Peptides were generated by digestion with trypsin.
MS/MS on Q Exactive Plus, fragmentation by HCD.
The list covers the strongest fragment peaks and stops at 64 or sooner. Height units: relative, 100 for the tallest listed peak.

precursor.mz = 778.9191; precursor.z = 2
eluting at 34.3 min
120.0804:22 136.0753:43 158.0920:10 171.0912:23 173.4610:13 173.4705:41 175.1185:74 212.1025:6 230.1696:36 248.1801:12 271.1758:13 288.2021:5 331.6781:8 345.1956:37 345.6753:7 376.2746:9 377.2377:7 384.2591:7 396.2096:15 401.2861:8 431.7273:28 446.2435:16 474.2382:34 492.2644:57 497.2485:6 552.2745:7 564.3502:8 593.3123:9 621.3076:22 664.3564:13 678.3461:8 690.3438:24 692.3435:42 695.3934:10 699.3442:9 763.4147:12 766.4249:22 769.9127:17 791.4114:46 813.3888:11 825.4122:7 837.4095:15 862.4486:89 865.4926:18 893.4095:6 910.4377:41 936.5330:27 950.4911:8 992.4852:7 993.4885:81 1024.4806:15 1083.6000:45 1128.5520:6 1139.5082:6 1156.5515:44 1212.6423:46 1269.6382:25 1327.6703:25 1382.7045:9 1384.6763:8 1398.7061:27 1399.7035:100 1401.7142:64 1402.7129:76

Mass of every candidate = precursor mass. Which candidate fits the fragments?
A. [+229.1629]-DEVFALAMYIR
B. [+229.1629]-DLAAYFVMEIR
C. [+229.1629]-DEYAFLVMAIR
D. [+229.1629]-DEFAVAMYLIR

Option D: [+229.1629]-DEFAVAMYLIR.

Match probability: 0.99
Peak annotations: b6 = 862.4486; b7 = 993.4885; y1 = 175.1185; b5 = 791.4114; y10 = 1212.6423; y9 = 1083.6000; b8 = 1156.5515; Imm-Y = 136.0753; b4 = 692.3435; b1 = 345.1956; intact tag = 230.1696; b2 = 474.2382; y8 = 936.5330; b9 = 1269.6382; b3 = 621.3076; Imm-F = 120.0804; y6 = 766.4249; y7 = 865.4926; precursor-H2O(2+) = 769.9127; a2 = 446.2435; y2-NH3 = 271.1758; a5 = 763.4147; y5 = 695.3934; y1-NH3 = 158.0920; a3 = 593.3123; y4 = 564.3502; y3 = 401.2861; y3-NH3 = 384.2591; a8 = 1128.5520; y2 = 288.2021